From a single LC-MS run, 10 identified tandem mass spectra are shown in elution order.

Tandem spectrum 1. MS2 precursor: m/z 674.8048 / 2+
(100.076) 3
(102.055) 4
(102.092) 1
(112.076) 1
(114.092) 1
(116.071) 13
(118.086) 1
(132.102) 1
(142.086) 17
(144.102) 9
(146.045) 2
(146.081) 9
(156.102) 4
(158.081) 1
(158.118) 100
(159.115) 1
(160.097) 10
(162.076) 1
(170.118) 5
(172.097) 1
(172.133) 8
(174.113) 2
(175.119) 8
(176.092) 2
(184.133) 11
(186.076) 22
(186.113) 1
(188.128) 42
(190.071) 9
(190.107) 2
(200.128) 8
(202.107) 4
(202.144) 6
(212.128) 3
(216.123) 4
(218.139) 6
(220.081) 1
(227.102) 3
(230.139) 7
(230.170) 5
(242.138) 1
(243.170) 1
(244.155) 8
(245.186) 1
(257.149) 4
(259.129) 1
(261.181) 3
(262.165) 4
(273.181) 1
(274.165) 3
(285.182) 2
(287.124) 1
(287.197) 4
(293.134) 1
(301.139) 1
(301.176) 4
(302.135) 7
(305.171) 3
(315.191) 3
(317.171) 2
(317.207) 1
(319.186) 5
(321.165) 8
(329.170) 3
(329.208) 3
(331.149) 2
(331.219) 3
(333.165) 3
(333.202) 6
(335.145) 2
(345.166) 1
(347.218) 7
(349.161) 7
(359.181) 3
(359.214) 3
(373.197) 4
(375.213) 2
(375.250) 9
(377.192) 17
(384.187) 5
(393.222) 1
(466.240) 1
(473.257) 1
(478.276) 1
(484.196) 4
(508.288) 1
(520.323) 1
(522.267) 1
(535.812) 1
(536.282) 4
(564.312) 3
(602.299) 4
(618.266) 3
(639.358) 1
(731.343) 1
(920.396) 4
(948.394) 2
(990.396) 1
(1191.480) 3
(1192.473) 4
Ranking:
#1 [TMT6plex]-ENEEGC[Carbamidomethyl]PER | 90%
Backbone bonds with an ion: 6 of 8 | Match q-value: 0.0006 | Source protein: 17S U2 SnRNP complex component HTATSF1 (Htatsf1, Q8BGC0) | Residues whose order the peaks leave open: G5-C6, P7-E8
Peak identities:
- 102.055: imm(E)
- 175.119: y1+
- 230.170: cleaved tag
- 331.219: a1+
- 359.214: b1+
- 384.187: y3-NH3+
- 473.257: b2+
- 602.299: b3+
- 618.266: y5+
- 731.343: b4+
- 920.396: a6+
- 948.394: b6+
- 990.396: y8+

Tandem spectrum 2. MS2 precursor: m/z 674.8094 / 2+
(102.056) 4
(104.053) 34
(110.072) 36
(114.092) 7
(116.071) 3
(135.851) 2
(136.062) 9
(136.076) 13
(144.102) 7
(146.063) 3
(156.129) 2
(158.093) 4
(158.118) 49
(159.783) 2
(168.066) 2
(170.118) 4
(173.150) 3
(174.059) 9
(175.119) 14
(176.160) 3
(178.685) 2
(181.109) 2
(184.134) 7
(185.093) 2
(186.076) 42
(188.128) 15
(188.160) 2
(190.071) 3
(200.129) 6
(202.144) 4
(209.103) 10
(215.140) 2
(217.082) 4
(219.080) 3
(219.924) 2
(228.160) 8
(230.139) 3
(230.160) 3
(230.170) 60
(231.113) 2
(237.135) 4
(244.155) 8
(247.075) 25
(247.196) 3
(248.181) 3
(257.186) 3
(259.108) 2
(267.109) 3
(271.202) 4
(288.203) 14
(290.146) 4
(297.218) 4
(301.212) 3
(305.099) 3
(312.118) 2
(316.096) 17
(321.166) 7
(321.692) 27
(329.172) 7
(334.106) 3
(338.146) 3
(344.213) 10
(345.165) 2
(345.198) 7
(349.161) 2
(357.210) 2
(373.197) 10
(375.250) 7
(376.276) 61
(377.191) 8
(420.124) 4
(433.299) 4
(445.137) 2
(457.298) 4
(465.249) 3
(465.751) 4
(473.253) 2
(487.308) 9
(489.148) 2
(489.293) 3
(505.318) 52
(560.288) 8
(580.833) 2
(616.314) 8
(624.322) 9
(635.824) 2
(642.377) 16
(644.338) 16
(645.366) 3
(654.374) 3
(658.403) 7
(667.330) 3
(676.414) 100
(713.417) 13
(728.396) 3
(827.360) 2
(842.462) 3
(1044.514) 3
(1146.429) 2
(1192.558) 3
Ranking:
#1 [Acetyl]-MMDSEAHEK[TMT6plex] | 99%
Backbone bonds with an ion: 8 of 8 | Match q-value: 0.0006 | Source protein: Mitochondrial nicotinamide adenine dinucleotide transporter SLC25A51 (Slc25a51, Q5HZI9) | Residues whose order the peaks leave open: none
Peak identities:
- 102.056: imm(E)
- 104.053: imm(M)
- 110.072: imm(H)
- 146.063: a1+
- 174.059: b1+
- 230.170: cleaved tag
- 305.099: b2+
- 316.096: int MDS-H2O
- 334.106: int MDS
- 338.146: int EAH
- 357.210: y4++
- 376.276: y1+
- 420.124: b3+
- 465.249: y6++
- 465.751: y6++ M+1
- 487.308: y2-H2O+
- 489.148: b4-H2O+
- 505.318: y2+
- 642.377: y3+
- 713.417: y4+
- 842.462: y5+
- 1044.514: y7+

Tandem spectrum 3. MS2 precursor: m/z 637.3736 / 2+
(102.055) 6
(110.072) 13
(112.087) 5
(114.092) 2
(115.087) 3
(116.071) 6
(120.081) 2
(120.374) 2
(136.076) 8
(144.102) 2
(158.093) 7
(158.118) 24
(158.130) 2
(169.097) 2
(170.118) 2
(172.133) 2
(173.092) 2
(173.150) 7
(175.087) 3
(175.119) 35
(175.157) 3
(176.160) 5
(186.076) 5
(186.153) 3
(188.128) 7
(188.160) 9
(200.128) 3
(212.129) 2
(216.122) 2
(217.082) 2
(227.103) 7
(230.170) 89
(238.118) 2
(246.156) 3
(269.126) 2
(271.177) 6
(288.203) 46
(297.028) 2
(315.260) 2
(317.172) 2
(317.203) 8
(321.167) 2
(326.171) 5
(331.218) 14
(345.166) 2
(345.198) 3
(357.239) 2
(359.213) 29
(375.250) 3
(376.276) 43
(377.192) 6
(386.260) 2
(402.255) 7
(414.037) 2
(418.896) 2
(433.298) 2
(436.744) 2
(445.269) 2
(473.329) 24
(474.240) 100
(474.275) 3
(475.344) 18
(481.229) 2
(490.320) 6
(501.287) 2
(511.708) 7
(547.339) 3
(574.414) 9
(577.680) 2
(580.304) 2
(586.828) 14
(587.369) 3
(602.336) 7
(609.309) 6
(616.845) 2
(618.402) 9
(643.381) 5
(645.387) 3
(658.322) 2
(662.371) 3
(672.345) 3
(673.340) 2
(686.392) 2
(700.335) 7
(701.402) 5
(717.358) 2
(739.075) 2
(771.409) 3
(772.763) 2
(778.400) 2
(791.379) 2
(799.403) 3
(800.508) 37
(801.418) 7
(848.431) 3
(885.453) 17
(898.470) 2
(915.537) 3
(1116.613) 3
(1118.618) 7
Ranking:
#1 [TMT6plex]-EDPEVVK[TMT6plex] | 95%
Backbone bonds with an ion: 5 of 6 | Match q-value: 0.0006 | Source protein: Transforming growth factor beta receptor type 3 (Tgfbr3, O88393) | Residues whose order the peaks leave open: P3-E4
Peak identities:
- 102.055: imm(E)
- 230.170: cleaved tag
- 326.171: int PEV
- 331.218: a1+
- 359.213: b1+
- 376.276: y1+
- 474.240: b2+
- 475.344: y2+
- 574.414: y3+
- 672.345: a4+
- 700.335: b4+
- 771.409: a5+
- 799.403: b5+
- 800.508: y5+
- 898.470: b6+
- 915.537: y6+

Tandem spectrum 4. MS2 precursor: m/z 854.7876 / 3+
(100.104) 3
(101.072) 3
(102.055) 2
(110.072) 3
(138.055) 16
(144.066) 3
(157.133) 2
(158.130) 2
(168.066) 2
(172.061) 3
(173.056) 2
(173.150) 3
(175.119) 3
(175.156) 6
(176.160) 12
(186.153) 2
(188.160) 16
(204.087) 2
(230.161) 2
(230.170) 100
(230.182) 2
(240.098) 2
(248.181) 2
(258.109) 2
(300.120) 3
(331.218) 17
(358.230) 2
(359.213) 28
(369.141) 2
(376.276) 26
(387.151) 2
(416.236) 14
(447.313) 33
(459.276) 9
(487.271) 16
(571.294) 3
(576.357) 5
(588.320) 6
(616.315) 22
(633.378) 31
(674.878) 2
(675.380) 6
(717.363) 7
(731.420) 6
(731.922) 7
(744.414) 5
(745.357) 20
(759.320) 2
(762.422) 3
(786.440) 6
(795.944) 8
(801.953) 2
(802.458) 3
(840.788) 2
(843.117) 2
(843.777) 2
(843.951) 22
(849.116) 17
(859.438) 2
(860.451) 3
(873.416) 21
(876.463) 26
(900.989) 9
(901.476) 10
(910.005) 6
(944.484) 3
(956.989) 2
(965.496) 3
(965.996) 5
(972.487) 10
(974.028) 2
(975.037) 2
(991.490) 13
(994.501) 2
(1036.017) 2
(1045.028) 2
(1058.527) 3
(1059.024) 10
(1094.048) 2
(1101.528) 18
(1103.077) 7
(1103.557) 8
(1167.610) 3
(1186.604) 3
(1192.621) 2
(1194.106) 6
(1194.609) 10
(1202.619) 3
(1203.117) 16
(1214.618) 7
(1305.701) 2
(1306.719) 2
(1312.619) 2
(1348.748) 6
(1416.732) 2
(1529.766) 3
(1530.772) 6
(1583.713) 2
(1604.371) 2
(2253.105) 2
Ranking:
#1 [TMT6plex]-EGAEEQVEIK[TMT6plex]DNEGEAK[TMT6plex] | 99%
Backbone bonds with an ion: 16 of 16 | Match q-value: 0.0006 | Source protein: Cell growth regulator with EF hand domain protein 1 (Cgref1, Q8R1U2) | Residues whose order the peaks leave open: none
Peak identities:
- 101.072: imm(Q)
- 102.055: imm(E)
- 230.170: cleaved tag
- 240.098: int EQ-H2O
- 258.109: int EQ
- 331.218: a1+
- 359.213: b1+
- 369.141: int EEQ-H2O
- 376.276: y1+
- 387.151: int EEQ
- 416.236: b2+
- 447.313: y2+
- 459.276: a3+
- 487.271: b3+
- 576.357: y3+
- 588.320: a4+
- 616.315: b4+
- 633.378: y4+
- 674.878: y8++
- 717.363: a5+
- 731.420: y9++
- 731.922: y9++ M+1
- 744.414: y5-H2O+
- 745.357: b5+
- 762.422: y5+
- 786.440: b10++
- 795.944: y10++
- 843.951: b11++
- 849.116: prec-NH3+++
- 859.438: y6-NH3+
- 873.416: b6+
- 876.463: y6+
- 944.484: a7+
- 956.989: b13-NH3++
- 965.496: b13++
- 965.996: b13++ M+1
- 972.487: b7+
- 974.028: y13++
- 991.490: y7+
- 1058.527: b15++
- 1094.048: b16++
- 1101.528: b8+
- 1214.618: b9+
- 1348.748: y8+

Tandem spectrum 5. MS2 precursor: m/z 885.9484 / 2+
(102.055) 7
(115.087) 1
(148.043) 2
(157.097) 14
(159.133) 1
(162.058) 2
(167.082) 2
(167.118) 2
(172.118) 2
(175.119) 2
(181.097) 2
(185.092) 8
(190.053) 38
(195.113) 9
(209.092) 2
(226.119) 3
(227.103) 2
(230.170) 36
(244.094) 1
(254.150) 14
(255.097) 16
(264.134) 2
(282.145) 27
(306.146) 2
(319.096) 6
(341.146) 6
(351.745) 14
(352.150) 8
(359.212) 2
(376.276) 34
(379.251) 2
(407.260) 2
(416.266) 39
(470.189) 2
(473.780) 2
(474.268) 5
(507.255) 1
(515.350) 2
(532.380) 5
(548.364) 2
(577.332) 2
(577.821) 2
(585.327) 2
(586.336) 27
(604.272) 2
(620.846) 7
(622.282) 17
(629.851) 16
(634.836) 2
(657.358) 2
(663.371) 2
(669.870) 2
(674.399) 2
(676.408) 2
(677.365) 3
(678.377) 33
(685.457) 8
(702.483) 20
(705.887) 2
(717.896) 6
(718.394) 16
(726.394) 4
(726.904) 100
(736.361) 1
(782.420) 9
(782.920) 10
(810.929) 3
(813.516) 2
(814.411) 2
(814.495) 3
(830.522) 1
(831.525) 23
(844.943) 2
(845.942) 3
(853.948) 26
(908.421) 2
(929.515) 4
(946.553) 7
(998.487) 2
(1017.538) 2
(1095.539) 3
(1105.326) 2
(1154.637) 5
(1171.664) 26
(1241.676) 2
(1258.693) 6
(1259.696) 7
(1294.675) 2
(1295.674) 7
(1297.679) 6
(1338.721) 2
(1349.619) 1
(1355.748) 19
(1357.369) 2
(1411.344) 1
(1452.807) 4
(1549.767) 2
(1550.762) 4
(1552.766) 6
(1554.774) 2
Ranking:
#1 [Acetyl]-M[Oxidation]EPPSPQDEGLRK[TMT6plex] | 99%
Backbone bonds with an ion: 10 of 12 | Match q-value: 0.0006 | Source protein: Voltage-dependent L-type calcium channel subunit alpha-1S (Cacna1s, Q02789) | Residues whose order the peaks leave open: P6-Q7, G10-L11
Peak identities:
- 102.055: imm(E)
- 157.097: int PS-CO
- 162.058: a1+
- 167.082: int PS-H2O
- 167.118: int PP-CO
- 185.092: int PS
- 190.053: b1+
- 195.113: int PP
- 209.092: int EP-H2O
- 226.119: int PQ
- 227.103: int EP
- 230.170: cleaved tag
- 244.094: int QD
- 255.097: b2-CH4SO+
- 264.134: int PPS-H2O
- 282.145: int PPS
- 319.096: b2+
- 341.146: int PQD
- 352.150: b3-CH4SO+
- 376.276: y1+
- 470.189: int PQDE
- 473.780: y6++
- 507.255: int PPSPQ
- 515.350: y2-NH3+
- 532.380: y2+
- 577.332: y8-H2O++
- 577.821: y8-NH3++
- 586.336: y8++
- 620.846: y9-H2O++
- 622.282: int PPSPQD
- 629.851: y9++
- 669.870: y10-NH3++
- 678.377: y10++
- 685.457: y4-NH3+
- 702.483: y4+
- 717.896: y11-H2O++
- 718.394: y11-NH3++
- 726.904: y11++
- 782.420: y12-H2O++
- 782.920: y12-H2O++ M+1
- 813.516: y5-H2O+
- 814.495: y5-NH3+
- 831.525: y5+
- 853.948: prec-CH4SO++
- 946.553: y6+
- 1154.637: y8-NH3+
- 1171.664: y8+
- 1241.676: y9-NH3+
- 1258.693: y9+
- 1259.696: y9+ M+1
- 1338.721: y10-NH3+
- 1355.748: y10+
- 1452.807: y11+

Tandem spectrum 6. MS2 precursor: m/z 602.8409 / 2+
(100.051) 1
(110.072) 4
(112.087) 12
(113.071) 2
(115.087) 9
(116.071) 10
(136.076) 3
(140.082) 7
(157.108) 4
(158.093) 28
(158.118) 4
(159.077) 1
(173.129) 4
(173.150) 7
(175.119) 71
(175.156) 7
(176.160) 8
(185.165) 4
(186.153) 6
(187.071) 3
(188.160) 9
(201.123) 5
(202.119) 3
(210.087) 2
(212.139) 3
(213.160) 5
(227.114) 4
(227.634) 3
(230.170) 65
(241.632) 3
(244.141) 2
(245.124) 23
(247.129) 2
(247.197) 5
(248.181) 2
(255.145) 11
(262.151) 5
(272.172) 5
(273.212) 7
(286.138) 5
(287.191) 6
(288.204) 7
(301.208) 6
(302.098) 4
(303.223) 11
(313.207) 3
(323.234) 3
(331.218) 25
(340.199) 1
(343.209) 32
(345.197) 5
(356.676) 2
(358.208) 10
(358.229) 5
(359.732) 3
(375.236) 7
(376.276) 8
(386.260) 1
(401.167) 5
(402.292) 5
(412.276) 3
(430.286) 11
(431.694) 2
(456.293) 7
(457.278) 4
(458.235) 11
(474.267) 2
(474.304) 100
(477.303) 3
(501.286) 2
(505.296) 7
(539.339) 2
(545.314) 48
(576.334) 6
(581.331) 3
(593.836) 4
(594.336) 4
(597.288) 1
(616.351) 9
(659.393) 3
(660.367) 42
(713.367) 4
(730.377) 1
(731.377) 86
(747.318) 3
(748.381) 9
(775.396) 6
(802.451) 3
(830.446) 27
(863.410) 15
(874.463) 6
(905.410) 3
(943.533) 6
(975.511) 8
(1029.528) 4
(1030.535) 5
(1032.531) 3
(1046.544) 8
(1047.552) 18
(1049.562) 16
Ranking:
#1 [TMT6plex]-TVDADVLSR | 99%
Backbone bonds with an ion: 8 of 8 | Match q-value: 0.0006 | Source protein: BOS complex subunit NCLN (Ncln, Q8VCM8) | Residues whose order the peaks leave open: none
Peak identities:
- 112.087: imm(R-NH3)
- 157.108: y1-H2O+
- 158.093: y1-NH3+
- 159.077: int DA-CO
- 173.129: int LS-CO
- 175.119: y1+
- 185.165: int VL-CO
- 187.071: int DA
- 201.123: int LS
- 213.160: int VL
- 230.170: cleaved tag
- 244.141: y2-H2O+
- 245.124: y2-NH3+
- 262.151: y2+
- 286.138: int VDA
- 302.098: int DAD
- 303.223: a1+
- 331.218: b1+
- 358.208: y3-NH3+
- 375.236: y3+
- 401.167: int VDAD
- 402.292: a2+
- 412.276: b2-H2O+
- 430.286: b2+
- 456.293: y4-H2O+
- 457.278: y4-NH3+
- 474.304: y4+
- 545.314: b3+
- 593.836: prec-H2O++
- 594.336: prec-H2O++ M+1
- 616.351: b4+
- 660.367: y6+
- 713.367: b5-H2O+
- 731.377: b5+
- 775.396: y7+
- 802.451: a6+
- 830.446: b6+
- 874.463: y8+
- 943.533: b7+

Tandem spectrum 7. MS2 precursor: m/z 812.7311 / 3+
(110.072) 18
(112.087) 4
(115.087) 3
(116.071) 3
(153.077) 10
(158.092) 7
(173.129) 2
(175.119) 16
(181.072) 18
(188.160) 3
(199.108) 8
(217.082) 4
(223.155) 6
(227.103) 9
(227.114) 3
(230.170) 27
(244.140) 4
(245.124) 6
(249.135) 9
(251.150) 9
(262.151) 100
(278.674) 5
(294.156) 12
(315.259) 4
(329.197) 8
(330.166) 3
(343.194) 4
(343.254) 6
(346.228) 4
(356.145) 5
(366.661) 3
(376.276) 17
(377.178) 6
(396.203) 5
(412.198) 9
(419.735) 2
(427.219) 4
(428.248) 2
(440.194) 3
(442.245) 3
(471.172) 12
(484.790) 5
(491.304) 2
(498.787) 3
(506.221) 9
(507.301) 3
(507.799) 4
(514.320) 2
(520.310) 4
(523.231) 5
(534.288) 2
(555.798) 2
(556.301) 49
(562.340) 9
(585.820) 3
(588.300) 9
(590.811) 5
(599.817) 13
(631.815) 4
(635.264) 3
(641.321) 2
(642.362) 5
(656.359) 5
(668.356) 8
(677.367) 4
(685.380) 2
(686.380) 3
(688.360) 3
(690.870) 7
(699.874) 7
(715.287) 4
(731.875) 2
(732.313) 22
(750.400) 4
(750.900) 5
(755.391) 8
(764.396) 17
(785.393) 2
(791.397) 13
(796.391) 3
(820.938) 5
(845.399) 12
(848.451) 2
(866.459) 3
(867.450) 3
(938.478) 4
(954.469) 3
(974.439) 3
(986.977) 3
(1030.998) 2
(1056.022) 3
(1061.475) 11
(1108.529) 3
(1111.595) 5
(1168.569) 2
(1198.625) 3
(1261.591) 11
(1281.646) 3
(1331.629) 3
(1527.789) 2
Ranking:
#1 [TMT6plex]-M[Oxidation]SREPTLDSISELPEEDSR | 99%
Backbone bonds with an ion: 12 of 18 | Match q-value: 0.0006 | Source protein: Obscurin (Obscn, A2AAJ9) | Residues whose order the peaks leave open: M1-S2, R3-D8
Peak identities:
- 112.087: imm(R-NH3)
- 158.092: y1-NH3+
- 175.119: y1+
- 230.170: cleaved tag
- 244.140: y2-H2O+
- 245.124: y2-NH3+
- 262.151: y2+
- 330.166: int TLD
- 356.145: int PEE
- 366.661: y6++
- 377.178: y3+
- 427.219: int PTLD
- 471.172: int PEED
- 506.221: y4+
- 588.300: b8++
- 631.815: b9++
- 635.264: y5+
- 685.380: b4-CH4SO+
- 688.360: b10++
- 715.287: y6-NH3+
- 731.875: b11++
- 732.313: y6+
- 791.397: prec-CH4SO+++
- 796.391: b12++
- 845.399: y7+
- 974.439: y8+
- 986.977: y17++
- 1061.475: y9+
- 1111.595: b8-CH4SO+
- 1198.625: b9-CH4SO+
- 1261.591: y11+
- 1527.789: b12-CH4SO+

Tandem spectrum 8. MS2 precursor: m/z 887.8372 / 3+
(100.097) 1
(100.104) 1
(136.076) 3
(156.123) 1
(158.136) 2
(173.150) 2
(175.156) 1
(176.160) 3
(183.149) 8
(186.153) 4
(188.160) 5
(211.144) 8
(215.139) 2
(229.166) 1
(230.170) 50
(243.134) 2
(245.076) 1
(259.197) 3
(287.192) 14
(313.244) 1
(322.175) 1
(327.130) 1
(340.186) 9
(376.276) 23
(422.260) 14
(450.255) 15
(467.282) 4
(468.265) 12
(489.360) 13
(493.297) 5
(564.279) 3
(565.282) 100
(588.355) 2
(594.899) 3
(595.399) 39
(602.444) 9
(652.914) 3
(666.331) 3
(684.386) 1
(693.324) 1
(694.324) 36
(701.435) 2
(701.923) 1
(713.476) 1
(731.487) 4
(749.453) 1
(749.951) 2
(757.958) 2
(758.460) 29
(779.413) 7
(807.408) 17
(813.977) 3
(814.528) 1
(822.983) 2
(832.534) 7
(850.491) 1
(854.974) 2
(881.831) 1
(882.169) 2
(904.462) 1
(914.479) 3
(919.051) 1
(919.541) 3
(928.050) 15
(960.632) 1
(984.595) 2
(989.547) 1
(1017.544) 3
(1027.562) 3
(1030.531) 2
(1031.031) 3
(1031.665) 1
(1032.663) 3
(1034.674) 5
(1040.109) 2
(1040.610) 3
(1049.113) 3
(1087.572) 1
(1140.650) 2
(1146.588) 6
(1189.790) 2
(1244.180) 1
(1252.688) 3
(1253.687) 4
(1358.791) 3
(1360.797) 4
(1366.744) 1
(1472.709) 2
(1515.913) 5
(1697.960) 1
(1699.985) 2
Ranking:
#1 [TMT6plex]-GYDEIPLEPNDK[TMT6plex]TEILK[TMT6plex] | 99%
Backbone bonds with an ion: 15 of 16 | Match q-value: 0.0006 | Source protein: Titin (Ttn, A2ASS6) | Residues whose order the peaks leave open: P9-N10
Peak identities:
- 136.076: imm(Y)
- 183.149: int IP-CO
- 211.144: int IP
- 215.139: int EI-CO
- 230.170: cleaved tag
- 243.134: int EI
- 245.076: int DE
- 259.197: a1+
- 287.192: b1+
- 322.175: int EIP-H2O
- 327.130: int PND
- 340.186: int EIP
- 376.276: y1+
- 422.260: a2+
- 450.255: b2+
- 489.360: y2+
- 565.282: b3+
- 588.355: int K[TMT6plex]TE
- 595.399: y6++
- 602.444: y3+
- 652.914: y7++
- 666.331: a4+
- 684.386: int PNDK[TMT6plex]
- 694.324: b4+
- 701.435: int K[TMT6plex]TEI
- 713.476: y4-H2O+
- 731.487: y4+
- 749.453: y9-H2O++
- 749.951: y9-NH3++
- 758.460: y9++
- 779.413: a5+
- 807.408: b5+
- 813.977: y10-H2O++
- 814.528: y5-H2O+
- 822.983: y10++
- 832.534: y5+
- 881.831: prec-H2O+++
- 882.169: prec-NH3+++
- 904.462: b6+
- 914.479: int PNDK[TMT6plex]TE
- 919.051: y12-H2O++
- 919.541: y12-NH3++
- 928.050: y12++
- 984.595: y13++
- 989.547: a7+
- 1017.544: b7+
- 1030.531: b14++
- 1031.031: b14++ M+1
- 1040.109: y14-H2O++
- 1040.610: y14-NH3++
- 1049.113: y14++
- 1146.588: b8+
- 1189.790: y6+
- 1472.709: b11+
- 1515.913: y9+

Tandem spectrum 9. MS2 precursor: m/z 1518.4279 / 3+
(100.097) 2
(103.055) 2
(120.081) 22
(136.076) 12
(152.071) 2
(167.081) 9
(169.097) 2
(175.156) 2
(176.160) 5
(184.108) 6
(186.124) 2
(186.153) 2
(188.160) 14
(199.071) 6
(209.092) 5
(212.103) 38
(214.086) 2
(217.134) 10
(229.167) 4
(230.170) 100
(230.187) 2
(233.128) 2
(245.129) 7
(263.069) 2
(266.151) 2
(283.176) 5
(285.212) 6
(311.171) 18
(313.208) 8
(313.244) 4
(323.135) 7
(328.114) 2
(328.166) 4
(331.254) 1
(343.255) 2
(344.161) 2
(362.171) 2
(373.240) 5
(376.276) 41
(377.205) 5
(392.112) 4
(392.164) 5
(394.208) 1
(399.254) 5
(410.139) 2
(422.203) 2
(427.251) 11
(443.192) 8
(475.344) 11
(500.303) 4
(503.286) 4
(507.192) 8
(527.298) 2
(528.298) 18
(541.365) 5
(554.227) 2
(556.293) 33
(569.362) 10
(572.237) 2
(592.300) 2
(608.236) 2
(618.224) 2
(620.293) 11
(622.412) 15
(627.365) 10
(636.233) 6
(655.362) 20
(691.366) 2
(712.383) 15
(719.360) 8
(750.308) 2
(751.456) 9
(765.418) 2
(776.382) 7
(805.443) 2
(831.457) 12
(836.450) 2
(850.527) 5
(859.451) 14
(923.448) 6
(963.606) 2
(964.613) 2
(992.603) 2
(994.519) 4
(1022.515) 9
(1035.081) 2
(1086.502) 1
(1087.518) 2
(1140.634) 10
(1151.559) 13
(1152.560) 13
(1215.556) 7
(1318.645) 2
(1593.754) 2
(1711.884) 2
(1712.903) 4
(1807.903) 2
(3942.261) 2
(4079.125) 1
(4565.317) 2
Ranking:
#1 [TMT6plex]-M[Oxidation]NEVGFYEPFM[Oxidation]DEPNVIPNK[TMT6plex]PYTEEELVEFVK[TMT6plex] | 99%
Backbone bonds with an ion: 14 of 31 | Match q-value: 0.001 | Source protein: Calsequestrin-2 (Casq2, O09161) | Residues whose order the peaks leave open: N2-E3, Y7-E8, P9-I17, P18-N19, K20-E26
Peak identities:
- 120.081: imm(F)
- 136.076: imm(Y)
- 230.170: cleaved tag
- 311.171: int PNV
- 344.161: int PYT-H2O
- 362.171: int PYT
- 376.276: y1+
- 377.205: b1+
- 392.112: int M[Oxidation]DE
- 392.164: int PFM[Oxidation]
- 410.139: int FM[Oxidation]D
- 427.251: b2-CH4SO+
- 475.344: y2+
- 507.192: int PFM[Oxidation]D
- 556.293: b3-CH4SO+
- 569.362: int PNK[TMT6plex]
- 592.300: a3+
- 620.293: b3+
- 622.412: y3+
- 636.233: int PFM[Oxidation]DE
- 655.362: b4-CH4SO+
- 691.366: a4+
- 712.383: b5-CH4SO+
- 719.360: b4+
- 751.456: y4+
- 776.382: b5+
- 850.527: y5+
- 859.451: b6-CH4SO+
- 923.448: b6+
- 963.606: y6+
- 964.613: y6+ M+1
- 1022.515: b7-CH4SO+
- 1035.081: y13++
- 1140.634: y15++
- 1151.559: b8-CH4SO+
- 1152.560: b8-CH4SO+ M+1
- 1215.556: b8+
- 1593.754: b23-NH3++

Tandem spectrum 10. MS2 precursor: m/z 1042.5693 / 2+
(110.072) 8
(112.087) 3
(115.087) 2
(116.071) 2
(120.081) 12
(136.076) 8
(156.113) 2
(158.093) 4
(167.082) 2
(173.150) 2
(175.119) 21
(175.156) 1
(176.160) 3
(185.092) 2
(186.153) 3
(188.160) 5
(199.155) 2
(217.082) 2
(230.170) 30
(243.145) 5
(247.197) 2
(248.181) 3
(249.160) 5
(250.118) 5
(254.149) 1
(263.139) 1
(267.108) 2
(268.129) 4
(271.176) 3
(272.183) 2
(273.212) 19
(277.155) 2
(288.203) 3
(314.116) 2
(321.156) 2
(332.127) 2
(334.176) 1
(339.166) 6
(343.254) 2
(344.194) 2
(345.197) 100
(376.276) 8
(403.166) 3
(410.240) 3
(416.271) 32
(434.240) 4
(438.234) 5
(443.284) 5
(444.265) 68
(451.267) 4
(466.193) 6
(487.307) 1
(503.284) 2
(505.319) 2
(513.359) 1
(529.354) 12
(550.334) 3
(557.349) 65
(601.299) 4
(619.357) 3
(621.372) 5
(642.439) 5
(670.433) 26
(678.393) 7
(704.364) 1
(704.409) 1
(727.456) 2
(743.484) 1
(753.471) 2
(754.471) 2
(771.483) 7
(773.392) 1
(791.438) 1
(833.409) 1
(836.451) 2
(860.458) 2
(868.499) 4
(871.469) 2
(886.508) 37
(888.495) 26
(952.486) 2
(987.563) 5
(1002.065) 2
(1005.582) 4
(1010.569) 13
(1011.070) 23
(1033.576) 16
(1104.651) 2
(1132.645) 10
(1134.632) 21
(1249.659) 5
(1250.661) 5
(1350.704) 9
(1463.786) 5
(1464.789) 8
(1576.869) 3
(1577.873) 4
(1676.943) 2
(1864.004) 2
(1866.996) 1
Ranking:
#1 [TMT6plex]-DVLLTDFVPSM[Oxidation]AVYIR | 99%
Backbone bonds with an ion: 13 of 15 | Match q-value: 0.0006 | Source protein: Dehydrogenase/reductase SDR family member 7B (Dhrs7b, Q99J47) | Residues whose order the peaks leave open: P9-M11
Peak identities:
- 112.087: imm(R-NH3)
- 120.081: imm(F)
- 136.076: imm(Y)
- 158.093: y1-NH3+
- 167.082: int PS-H2O
- 175.119: y1+
- 185.092: int PS
- 217.082: int TD
- 230.170: cleaved tag
- 249.160: int YI-CO
- 263.139: int VY
- 271.176: y2-NH3+
- 277.155: int YI
- 288.203: y2+
- 314.116: int PSM[Oxidation]-H2O
- 332.127: int PSM[Oxidation]
- 334.176: int AVY
- 344.194: int FVP
- 345.197: b1+
- 403.166: int PSM[Oxidation]A
- 416.271: a2+
- 434.240: y3-NH3+
- 444.265: b2+
- 451.267: y3+
- 529.354: a3+
- 550.334: y4+
- 557.349: b3+
- 621.372: y5+
- 642.439: a4+
- 670.433: b4+
- 704.409: y6-CH4SO+
- 743.484: a5+
- 753.471: b5-H2O+
- 771.483: b5+
- 791.438: y7-CH4SO+
- 868.499: b6-H2O+
- 886.508: b6+
- 888.495: y8-CH4SO+
- 952.486: y8+
- 987.563: y9-CH4SO+
- 1005.582: a7+
- 1010.569: prec-CH4SO++
- 1011.070: prec-CH4SO++ M+1
- 1033.576: b7+
- 1104.651: a8+
- 1132.645: b8+
- 1134.632: y10-CH4SO+
- 1249.659: y11-CH4SO+
- 1250.661: y11-CH4SO+ M+1
- 1350.704: y12-CH4SO+
- 1463.786: y13-CH4SO+
- 1464.789: y13-CH4SO+ M+1
- 1576.869: y14-CH4SO+
- 1577.873: y14-CH4SO+ M+1

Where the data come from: Sampled organism(s): Mus musculus. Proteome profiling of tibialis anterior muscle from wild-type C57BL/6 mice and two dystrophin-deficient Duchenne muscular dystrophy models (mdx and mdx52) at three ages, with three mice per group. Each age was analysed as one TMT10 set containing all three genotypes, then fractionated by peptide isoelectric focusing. The sample: strain: C57BL/6 background; material: tibialis anterior muscle; health: mixed: healthy and Duchenne muscular dystrophy models; time: 16 weeks of age; multiplexed genotypes: wild type, mdx, mdx52 (3 mice each); fraction: IEF fraction 22. The proteins were cleaved with trypsin. The spectra come from Q Exactive, and fragmentation was by HCD.